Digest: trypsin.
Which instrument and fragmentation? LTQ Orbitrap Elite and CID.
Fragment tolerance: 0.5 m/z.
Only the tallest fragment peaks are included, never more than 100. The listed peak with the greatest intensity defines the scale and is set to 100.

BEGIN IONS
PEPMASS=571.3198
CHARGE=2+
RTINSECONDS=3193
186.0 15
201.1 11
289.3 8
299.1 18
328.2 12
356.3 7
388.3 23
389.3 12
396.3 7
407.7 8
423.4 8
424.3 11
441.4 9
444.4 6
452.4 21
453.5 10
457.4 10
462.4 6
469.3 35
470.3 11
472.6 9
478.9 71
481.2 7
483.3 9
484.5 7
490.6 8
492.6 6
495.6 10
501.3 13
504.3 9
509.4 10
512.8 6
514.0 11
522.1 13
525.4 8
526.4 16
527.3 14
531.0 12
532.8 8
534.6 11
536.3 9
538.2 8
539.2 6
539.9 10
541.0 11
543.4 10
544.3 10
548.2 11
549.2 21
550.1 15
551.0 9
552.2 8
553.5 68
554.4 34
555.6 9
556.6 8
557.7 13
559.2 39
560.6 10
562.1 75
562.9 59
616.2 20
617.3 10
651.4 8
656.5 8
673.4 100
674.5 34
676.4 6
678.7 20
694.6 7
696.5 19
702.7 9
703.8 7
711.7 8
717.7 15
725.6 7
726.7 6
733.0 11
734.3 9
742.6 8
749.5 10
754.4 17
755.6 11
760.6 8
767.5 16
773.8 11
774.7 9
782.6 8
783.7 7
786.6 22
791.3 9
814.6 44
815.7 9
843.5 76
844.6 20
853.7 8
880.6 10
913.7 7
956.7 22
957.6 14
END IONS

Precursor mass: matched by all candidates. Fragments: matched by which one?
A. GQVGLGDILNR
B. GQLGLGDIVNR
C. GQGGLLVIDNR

Answer: B, GQLGLGDIVNR. Count the b and y ions that match: 6 for A, 16 for B and 7 for C.

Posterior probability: 99%
Peak annotations:
673.4 → y6
843.5 → y8
562.1 → p-H2O 2+
478.9 → y9 2+
469.3 → b5
674.5 → y6 isotope
388.3 → y3
786.6 → y7
956.7 → y9
616.2 → y5
844.6 → y8 isotope
299.1 → b3
754.4 → b8
526.4 → b6
186.0 → b2
957.6 → y9 isotope
501.3 → y4
470.3 → b5 isotope
617.3 → y5 isotope
289.3 → y2
356.3 → b4